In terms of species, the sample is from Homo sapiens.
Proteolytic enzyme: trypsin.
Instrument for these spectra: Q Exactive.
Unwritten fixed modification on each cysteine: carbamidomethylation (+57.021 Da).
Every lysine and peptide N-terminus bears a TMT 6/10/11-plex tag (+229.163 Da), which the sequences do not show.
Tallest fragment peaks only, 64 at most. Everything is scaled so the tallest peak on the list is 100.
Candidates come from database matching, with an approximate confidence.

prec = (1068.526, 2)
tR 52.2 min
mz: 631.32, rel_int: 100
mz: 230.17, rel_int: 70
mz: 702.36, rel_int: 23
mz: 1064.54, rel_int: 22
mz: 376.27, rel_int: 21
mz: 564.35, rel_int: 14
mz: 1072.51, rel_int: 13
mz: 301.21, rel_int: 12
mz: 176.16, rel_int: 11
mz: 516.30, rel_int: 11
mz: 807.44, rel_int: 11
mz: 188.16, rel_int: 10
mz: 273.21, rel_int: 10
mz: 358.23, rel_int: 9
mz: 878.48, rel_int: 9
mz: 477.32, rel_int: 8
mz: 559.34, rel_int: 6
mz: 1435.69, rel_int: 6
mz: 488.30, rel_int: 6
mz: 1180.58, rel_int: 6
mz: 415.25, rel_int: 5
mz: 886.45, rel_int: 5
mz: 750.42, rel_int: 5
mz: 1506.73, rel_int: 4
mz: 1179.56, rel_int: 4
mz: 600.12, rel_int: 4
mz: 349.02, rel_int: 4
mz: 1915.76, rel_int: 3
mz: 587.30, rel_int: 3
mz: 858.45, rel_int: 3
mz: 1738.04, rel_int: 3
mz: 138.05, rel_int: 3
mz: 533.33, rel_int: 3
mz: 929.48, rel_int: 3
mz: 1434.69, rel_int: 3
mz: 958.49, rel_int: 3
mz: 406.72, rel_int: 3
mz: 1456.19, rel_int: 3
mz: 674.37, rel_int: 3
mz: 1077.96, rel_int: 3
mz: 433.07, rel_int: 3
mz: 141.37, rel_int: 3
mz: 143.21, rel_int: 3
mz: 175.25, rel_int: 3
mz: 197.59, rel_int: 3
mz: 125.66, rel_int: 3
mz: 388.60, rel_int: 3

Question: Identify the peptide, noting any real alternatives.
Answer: AGGTDAPSAN[Deamidated]GEAGGESTK (99%)

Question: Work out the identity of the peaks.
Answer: intact tag (230.17); a1 (273.21); b1 (301.21); b2 (358.23); y1 (376.27); b3 (415.25); y2 (477.32); a4 (488.30); b4 (516.30); y3 (564.35); b5 (631.32); a6 (674.37); b6 (702.36); y5 (750.42); y6 (807.44); a8 (858.45); y7 (878.48); b8 (886.45); y9 (1064.54); b10 (1072.51); y10 (1179.56); y10 isotope (1180.58); y13 (1434.69)

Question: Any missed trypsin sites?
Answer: No missed sites.